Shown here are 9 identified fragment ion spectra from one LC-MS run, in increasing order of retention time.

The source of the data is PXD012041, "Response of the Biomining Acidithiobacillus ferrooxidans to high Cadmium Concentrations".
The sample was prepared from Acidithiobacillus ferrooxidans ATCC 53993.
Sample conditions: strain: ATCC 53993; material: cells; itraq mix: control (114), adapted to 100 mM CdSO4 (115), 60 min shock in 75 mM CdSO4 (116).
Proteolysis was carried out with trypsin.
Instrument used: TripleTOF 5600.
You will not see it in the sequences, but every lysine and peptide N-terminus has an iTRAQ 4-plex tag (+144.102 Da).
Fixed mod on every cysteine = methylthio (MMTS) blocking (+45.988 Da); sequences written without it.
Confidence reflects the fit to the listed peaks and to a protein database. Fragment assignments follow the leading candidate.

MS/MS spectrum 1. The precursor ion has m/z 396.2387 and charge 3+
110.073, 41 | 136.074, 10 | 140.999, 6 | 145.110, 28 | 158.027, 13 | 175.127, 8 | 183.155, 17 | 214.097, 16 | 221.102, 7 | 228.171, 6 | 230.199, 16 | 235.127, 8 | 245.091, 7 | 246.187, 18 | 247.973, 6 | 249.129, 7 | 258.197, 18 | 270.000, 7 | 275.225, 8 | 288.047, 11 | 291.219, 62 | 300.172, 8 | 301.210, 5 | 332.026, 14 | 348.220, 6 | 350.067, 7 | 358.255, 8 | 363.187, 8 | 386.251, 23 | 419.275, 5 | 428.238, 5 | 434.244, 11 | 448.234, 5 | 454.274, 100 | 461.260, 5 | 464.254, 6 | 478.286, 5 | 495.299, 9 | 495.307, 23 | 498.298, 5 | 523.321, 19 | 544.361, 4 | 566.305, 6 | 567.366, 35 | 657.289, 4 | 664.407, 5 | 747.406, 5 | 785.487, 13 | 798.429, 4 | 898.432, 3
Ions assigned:
* 110.073 = Imm-H
* 136.074 = Imm-Y
* 145.110 = cleaved tag
* 230.199 = a1+
* 258.197 = b1+
* 291.219 = y1+
* 358.255 = a2+
* 386.251 = b2+
* 454.274 = y2+
* 495.307 = a3+
* 567.366 = y3+
* 664.407 = y4+
Proposed sequence: IQHPLYK, 99%
Calculated mass: 1185.7114 Da; Share of listed intensity explained: 54%; Protein match: Small ribosomal subunit protein uS17 (rpsQ, B5ELY8); Location: 31-37; Stretches of unproven order: none

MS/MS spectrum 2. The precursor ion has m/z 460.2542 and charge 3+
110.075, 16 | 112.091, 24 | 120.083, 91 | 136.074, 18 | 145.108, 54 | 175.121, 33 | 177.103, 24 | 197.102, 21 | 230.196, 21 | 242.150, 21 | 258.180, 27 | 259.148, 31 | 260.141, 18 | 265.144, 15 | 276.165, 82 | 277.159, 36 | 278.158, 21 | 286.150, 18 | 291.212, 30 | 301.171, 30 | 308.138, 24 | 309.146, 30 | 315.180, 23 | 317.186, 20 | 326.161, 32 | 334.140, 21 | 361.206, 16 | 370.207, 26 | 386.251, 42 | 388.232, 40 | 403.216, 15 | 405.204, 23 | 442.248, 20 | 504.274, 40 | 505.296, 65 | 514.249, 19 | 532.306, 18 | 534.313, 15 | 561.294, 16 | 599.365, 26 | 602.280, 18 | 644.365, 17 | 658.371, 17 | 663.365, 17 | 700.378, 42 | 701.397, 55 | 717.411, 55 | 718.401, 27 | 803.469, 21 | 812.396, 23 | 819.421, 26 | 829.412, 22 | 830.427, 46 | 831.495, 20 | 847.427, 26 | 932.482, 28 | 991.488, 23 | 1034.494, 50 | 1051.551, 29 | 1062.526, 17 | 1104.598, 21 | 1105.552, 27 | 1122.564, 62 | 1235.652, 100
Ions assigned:
* 120.083 = Imm-F
* 145.108 = cleaved tag
* 175.121 = y1+
* 230.196 = a1+
* 276.165 = y2+
* 334.140 = GFE internal
* 386.251 = b3+
* 405.204 = y3+
* 504.274 = y4+
* 561.294 = y10++
* 644.365 = b5-H2O+
* 700.378 = y6-NH3+
* 717.411 = y6+
* 829.412 = y7-NH3+
Proposed sequence: IAGFEGRVETR, 99%
Calculated mass: 1377.7486 Da; Share of listed intensity explained: 29%; Protein match: ATP synthase subunit alpha (atpA, B5ER44); Location: 17-27; Stretches of unproven order: A2-G3, F4-E5, G6-R7

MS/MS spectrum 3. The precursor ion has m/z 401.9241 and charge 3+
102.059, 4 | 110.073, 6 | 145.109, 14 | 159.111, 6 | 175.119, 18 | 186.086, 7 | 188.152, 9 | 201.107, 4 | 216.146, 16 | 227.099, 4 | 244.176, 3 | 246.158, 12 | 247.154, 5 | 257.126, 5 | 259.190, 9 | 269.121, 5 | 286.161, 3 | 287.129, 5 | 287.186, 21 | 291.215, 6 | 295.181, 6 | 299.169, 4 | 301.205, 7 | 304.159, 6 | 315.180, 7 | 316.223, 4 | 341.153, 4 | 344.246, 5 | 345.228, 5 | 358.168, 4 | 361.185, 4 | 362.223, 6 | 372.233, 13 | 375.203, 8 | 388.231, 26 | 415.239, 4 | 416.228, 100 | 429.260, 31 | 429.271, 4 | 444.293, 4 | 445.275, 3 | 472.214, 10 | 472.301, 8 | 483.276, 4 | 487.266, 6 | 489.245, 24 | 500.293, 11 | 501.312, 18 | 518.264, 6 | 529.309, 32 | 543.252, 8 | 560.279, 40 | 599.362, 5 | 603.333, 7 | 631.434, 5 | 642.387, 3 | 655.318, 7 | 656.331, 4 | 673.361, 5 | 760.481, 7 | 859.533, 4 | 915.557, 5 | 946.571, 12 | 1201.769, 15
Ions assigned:
* 145.109 = cleaved tag
* 175.119 = y1+
* 287.186 = y6+++
* 316.223 = y4++
* 345.228 = b2+
* 372.233 = y5-NH3++
* 444.293 = b3+
* 631.434 = y4+
* 760.481 = y5+
* 859.533 = y6+
* 946.571 = y7+
Proposed sequence: LSVELAKR, 90%
Calculated mass: 1202.7590 Da; Share of listed intensity explained: 16%; Protein match: Large ribosomal subunit protein uL13 (rplM, B5EQH8); Location: 28-35; Stretches of unproven order: L5-K7

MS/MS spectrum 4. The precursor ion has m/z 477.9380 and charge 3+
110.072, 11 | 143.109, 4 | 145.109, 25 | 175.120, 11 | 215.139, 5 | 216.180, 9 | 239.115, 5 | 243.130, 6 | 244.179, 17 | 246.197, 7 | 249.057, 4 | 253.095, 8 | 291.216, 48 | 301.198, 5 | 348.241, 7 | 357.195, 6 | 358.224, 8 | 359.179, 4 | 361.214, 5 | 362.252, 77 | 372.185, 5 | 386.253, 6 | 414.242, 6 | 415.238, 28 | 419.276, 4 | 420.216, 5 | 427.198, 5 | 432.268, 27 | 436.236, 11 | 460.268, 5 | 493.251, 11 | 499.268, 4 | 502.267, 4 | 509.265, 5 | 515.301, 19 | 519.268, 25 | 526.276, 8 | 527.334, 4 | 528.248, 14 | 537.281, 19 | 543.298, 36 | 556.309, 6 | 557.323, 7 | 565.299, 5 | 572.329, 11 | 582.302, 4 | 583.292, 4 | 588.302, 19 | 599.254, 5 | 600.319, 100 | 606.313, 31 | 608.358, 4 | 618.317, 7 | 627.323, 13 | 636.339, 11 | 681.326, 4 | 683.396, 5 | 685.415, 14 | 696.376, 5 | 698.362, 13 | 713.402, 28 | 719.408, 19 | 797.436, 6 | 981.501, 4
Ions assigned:
* 145.109 = cleaved tag
* 216.180 = a1+
* 244.179 = b1+
* 291.216 = y1+
* 358.224 = b2+
* 362.252 = y2+
* 415.238 = b3+
* 515.301 = a4+
* 526.276 = b4-NH3+
* 543.298 = b4+
* 572.329 = a5+
* 582.302 = b5-H2O+
* 583.292 = b5-NH3+
* 588.302 = y4-H2O+
* 600.319 = b5+
* 606.313 = y4+
* 696.376 = b6-NH3+
* 713.402 = b6+
* 719.408 = y5+
Proposed sequence: VNGQGIIEDAK, 99%
Calculated mass: 1430.7973 Da; Share of listed intensity explained: 58%; Stretches of unproven order: E8-D9

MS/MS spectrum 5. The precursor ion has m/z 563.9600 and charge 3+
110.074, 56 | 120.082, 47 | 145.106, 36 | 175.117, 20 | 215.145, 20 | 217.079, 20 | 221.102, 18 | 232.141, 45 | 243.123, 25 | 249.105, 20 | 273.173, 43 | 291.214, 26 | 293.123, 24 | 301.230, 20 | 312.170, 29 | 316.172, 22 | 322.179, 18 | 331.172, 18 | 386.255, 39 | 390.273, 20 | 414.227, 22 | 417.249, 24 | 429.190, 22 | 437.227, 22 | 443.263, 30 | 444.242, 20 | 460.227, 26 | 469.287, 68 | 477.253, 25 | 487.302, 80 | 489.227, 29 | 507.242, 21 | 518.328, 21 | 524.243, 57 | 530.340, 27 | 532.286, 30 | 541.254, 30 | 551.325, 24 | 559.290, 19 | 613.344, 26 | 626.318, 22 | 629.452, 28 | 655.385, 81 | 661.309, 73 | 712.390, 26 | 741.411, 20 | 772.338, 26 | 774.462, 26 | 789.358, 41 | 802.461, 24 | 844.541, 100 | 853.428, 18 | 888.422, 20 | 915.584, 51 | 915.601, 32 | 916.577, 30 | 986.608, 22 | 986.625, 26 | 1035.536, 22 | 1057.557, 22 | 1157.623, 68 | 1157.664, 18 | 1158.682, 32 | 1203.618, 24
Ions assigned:
* 110.074 = Imm-H
* 120.082 = Imm-F
* 175.117 = y1+
* 232.141 = y2+
* 273.173 = b1+
* 386.255 = b2+
* 429.190 = QHY internal
* 469.287 = b3-H2O+
* 487.302 = b3+
* 524.243 = y4+
* 655.385 = b5+
* 661.309 = y5+
* 772.338 = y6-NH3+
* 774.462 = a6+
* 789.358 = y6+
* 802.461 = b6+
* 888.422 = y7+
Proposed sequence: QLTPAFVQHYEGR, 99%
Calculated mass: 1688.8756 Da; Share of listed intensity explained: 38%; Protein match: Phosphoribosylglycinamide formyltransferase (purN, B7JBZ7); Location: 94-106; Stretches of unproven order: P4-A5, Y10-E11

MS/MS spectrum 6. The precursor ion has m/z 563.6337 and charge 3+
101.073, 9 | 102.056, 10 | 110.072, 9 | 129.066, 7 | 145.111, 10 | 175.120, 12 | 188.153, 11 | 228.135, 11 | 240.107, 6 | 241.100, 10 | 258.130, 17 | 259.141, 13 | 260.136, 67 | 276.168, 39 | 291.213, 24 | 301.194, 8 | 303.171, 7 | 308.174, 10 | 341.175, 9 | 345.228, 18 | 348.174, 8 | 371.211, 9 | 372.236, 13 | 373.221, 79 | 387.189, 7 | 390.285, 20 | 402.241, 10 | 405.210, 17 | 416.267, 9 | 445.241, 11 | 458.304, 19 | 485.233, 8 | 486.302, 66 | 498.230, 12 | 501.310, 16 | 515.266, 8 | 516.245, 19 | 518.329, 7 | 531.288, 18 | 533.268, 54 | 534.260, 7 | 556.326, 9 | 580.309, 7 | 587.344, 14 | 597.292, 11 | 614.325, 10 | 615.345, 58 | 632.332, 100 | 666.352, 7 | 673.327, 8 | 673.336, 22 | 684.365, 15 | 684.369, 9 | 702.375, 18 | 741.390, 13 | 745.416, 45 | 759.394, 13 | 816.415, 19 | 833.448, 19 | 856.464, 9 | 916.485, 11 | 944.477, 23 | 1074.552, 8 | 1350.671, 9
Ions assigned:
* 102.056 = Imm-E
* 145.111 = cleaved tag
* 175.120 = y1+
* 228.135 = VQ internal
* 258.130 = y4-H2O++
* 259.141 = y2-NH3+
* 260.136 = b1+
* 276.168 = y2+
* 345.228 = a2+
* 373.221 = b2+
* 387.189 = LESG internal
* 405.210 = y3+
* 458.304 = a3+
* 486.302 = b3+
* 515.266 = y4-H2O+
* 516.245 = y4-NH3+
* 533.268 = y4+
* 614.325 = y5-H2O+
* 615.345 = b4+
* 632.332 = y5+
* 684.369 = b5-H2O+
* 702.375 = b5+
* 741.390 = b6-H2O+
* 745.416 = y6+
* 759.394 = b6+
* 816.415 = b7+
* 856.464 = y7-NH3+
* 916.485 = a8+
* 944.477 = b8+
* 1074.552 = y10+
Proposed sequence: DILESGGQIVQETR, 99%
Calculated mass: 1687.8863 Da; Share of listed intensity explained: 68%; Protein match: Aspartyl/glutamyl-tRNA(Asn/Gln) amidotransferase subunit B (gatB, A0A2W1KDT3); Location: 235-248; Stretches of unproven order: none

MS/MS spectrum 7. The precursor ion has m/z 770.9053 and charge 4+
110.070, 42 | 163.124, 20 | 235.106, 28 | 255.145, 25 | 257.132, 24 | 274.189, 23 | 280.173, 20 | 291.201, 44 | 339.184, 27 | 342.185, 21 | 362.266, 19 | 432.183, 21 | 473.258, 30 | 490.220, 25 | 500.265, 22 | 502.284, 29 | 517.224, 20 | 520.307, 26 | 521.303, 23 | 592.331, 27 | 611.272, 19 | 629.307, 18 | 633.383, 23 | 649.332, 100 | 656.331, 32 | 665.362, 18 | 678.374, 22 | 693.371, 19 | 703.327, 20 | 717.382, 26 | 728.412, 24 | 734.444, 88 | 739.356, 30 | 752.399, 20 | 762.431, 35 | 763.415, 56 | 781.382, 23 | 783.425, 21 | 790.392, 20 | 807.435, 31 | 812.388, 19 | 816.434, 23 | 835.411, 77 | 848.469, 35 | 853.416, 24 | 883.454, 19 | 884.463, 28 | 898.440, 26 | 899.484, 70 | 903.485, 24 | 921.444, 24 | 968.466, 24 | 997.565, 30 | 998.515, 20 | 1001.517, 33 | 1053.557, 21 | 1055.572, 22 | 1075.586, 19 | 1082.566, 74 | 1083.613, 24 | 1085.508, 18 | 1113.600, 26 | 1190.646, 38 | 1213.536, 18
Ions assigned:
* 110.070 = Imm-H
* 274.189 = y1-NH3+
* 280.173 = a1+
* 592.331 = b5+
* 649.332 = b6+
* 734.444 = y6+
* 762.431 = b7+
* 883.454 = y17++
* 899.484 = b8+
* 1055.572 = b10+
* 1082.566 = y21-H2O++
Proposed sequence: YLGGGGIHVGYPAVAAAGQDPHNTIASAK, 90%
Calculated mass: 3079.6083 Da; Share of listed intensity explained: 27%; Protein match: Chaperone protein HscA homolog (hscA, B5ENY5); Location: 59-87; Stretches of unproven order: Y1-G5, V9-G10, Y11-P12, A13-N23, T24-K29

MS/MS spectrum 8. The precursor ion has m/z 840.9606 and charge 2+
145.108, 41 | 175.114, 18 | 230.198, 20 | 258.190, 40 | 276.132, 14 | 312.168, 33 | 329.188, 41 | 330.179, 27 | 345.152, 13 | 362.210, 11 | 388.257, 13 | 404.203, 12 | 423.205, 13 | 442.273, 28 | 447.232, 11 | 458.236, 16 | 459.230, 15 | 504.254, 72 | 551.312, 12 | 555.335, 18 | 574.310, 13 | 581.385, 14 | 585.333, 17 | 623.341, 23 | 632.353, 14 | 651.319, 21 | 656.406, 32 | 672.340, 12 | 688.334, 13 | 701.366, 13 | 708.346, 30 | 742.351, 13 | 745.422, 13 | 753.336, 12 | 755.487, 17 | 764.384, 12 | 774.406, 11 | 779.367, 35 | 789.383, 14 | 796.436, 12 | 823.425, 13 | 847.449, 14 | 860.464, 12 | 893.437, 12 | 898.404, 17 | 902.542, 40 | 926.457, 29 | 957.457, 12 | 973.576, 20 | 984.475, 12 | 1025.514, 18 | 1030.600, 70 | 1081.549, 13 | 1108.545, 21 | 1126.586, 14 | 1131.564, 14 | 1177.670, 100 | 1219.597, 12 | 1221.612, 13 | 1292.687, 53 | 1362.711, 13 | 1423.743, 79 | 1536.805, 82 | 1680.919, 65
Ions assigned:
* 145.108 = cleaved tag
* 230.198 = a1+
* 258.190 = b1+
* 276.132 = FGA internal
* 312.168 = y3-NH3+
* 329.188 = y3+
* 442.273 = y4+
* 504.254 = b3+
* 651.319 = b4+
* 656.406 = y6+
* 708.346 = b5+
* 755.487 = y7+
* 779.367 = b6+
* 902.542 = y8+
* 926.457 = b7+
* 973.576 = y9+
* 1025.514 = b8+
* 1030.600 = y10+
* 1108.545 = b9-H2O+
* 1126.586 = b9+
* 1177.670 = y11+
* 1292.687 = y12+
* 1423.743 = y13+
* 1680.919 = p+
Proposed sequence: IMDFGAFVTILPGR, 99%
Calculated mass: 1679.9191 Da; Share of listed intensity explained: 60%; Protein match: Polyribonucleotide nucleotidyltransferase (pnp, B5EMD4); Location: 630-643; Stretches of unproven order: P12-R14

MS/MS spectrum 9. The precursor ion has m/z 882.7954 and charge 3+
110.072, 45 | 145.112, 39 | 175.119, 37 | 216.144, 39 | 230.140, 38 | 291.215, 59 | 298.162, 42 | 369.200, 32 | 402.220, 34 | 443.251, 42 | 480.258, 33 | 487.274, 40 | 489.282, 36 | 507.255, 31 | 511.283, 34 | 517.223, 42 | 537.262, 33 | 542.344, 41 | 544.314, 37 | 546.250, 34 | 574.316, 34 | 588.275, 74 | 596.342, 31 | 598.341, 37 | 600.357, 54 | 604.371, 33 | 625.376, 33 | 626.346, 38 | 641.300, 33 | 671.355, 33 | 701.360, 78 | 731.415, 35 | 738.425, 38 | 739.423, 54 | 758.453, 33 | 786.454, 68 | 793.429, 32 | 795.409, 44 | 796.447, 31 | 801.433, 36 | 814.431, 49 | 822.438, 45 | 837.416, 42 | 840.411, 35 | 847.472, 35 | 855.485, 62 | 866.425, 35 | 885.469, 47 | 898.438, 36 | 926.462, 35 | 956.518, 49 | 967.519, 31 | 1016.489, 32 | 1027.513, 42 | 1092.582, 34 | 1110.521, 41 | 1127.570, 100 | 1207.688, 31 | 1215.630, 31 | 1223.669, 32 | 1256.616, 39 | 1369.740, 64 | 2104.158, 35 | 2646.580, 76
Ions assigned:
* 110.072 = Imm-H
* 175.119 = y1+
* 507.255 = y10-NH3++
* 588.275 = b5+
* 701.360 = b6+
* 786.454 = y8+
* 885.469 = b8+
* 956.518 = b9+
* 1127.570 = y11+
* 1256.616 = y12+
Proposed sequence: GEADALLAAALHLEPEDLGELGAAR, 90%
Calculated mass: 2645.3782 Da; Share of listed intensity explained: 21%; Protein match: 50S ribosomal protein L3 N(5)-glutamine methyltransferase (prmB, A0A2W1KKD0); Location: 44-68; Stretches of unproven order: G1-A5, L7-A8, A10-L13, P15-D17, L18-A24